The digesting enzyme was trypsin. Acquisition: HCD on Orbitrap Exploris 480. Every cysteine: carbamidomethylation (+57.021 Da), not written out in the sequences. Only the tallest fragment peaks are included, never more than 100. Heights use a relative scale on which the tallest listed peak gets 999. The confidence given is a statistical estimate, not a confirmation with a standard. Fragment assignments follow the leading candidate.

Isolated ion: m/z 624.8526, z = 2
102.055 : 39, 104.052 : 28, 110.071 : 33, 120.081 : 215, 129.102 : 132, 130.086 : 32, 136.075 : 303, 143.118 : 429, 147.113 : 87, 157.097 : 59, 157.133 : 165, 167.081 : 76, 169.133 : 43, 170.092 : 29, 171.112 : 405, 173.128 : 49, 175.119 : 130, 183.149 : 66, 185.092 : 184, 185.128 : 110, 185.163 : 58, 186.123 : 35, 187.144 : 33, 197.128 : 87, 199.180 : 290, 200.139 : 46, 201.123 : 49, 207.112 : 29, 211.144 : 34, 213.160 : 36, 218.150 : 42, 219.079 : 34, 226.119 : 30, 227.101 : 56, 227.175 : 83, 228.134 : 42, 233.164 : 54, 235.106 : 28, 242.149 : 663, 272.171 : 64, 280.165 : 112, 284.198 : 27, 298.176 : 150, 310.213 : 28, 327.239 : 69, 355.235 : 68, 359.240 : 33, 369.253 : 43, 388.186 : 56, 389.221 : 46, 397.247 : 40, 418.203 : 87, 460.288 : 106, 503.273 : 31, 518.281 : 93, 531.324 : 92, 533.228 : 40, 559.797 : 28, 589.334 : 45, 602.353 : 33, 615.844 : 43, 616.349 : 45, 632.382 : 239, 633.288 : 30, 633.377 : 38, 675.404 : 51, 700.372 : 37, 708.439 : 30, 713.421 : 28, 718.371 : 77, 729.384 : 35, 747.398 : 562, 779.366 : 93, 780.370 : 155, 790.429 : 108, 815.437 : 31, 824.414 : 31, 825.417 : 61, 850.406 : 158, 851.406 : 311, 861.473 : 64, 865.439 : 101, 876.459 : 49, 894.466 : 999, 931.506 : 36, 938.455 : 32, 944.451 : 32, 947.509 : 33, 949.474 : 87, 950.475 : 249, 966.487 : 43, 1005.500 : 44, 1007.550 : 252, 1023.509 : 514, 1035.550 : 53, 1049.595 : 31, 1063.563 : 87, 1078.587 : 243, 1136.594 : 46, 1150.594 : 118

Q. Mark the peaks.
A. 175.119 (y_1 +R); 359.240 (y_3 +AI); 460.288 (y_4 +T); 531.324 (y_5 +A); 747.398 (y_7 +DT); 894.466 (y_8 +F); 1007.550 (y_9 +L); 1078.587 (y_10 +A); 171.112 (b_2 +GI); 242.149 (b_3 +A); 355.235 (b_4 +L); 718.371 (b_7 +FDT); 729.384 (y_7-H2O); 876.459 (y_8-H2O); 700.372 (b_7-H2O); 143.118 (a_2); 327.239 (a_4); 615.844 (precursor-H2O++); 157.133 (internal IA-CO); 185.128 (internal IA); 120.081 (Imm-F); 616.349 (precursor-H2O++ M+1)

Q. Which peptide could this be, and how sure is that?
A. GIALFDTATAIR
Match probability: 99%
Other possibilities: nothing close
Another precursor seems to contribute: IIGTFEEITAR, charge 2, m/z 625.34; its peaks: 227.175 (b_2); 284.198 (b_3); 865.439 (y_7); 966.487 (y_8); 1023.509 (y_9); 1136.594 (y_10)